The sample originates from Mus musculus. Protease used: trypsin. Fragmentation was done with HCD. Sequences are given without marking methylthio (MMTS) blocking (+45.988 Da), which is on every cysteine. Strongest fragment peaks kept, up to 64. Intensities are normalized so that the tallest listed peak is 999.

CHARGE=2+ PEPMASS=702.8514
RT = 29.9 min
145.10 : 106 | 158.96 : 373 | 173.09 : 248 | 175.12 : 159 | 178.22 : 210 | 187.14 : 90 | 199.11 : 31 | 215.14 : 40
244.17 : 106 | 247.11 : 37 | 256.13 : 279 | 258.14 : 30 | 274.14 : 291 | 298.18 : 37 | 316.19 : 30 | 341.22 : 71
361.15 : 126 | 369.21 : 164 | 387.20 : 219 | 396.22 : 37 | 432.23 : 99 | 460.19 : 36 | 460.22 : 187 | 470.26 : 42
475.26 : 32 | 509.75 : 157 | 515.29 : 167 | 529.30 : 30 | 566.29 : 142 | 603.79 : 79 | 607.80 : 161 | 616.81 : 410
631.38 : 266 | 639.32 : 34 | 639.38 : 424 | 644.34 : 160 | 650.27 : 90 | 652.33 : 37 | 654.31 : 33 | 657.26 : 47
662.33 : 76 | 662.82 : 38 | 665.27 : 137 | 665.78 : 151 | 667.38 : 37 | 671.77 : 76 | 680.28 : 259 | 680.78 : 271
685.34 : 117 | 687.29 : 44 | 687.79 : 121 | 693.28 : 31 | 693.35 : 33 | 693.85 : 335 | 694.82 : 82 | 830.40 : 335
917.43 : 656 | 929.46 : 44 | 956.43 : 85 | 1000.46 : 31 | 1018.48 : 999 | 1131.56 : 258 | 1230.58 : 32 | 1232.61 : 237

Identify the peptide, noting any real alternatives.
TATLTSGEEKPDR (firm, 99%)

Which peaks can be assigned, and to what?
- 145.10: a2
- 173.09: b2
- 175.12: y1
- 187.14: int(TL-CO)
- 215.14: int(TL)
- 256.13: b3-H2O
- 258.14: int(EK)
- 274.14: b3
- 298.18: int(TLT-H2O)
- 316.19: int(TLT)
- 369.21: b4-H2O
- 387.20: y3
- 470.26: b5-H2O
- 509.75: y9++
- 515.29: y4
- 566.29: y10++
- 607.80: y11-H2O++
- 616.81: y11++
- 644.34: y5
- 652.33: y12++
- 693.85: precursor-H2O++
- 830.40: y7
- 917.43: y8
- 1000.46: y9-H2O
- 1018.48: y9
- 1131.56: y10
- 1230.58: b12
- 1232.61: y11

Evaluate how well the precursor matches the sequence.
m/z calculated: 702.8519. Resulting error: -0.7 ppm.

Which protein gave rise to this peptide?
G patch domain-containing protein 4 (Gpatch4, Q3TFK5), residues 112 to 124.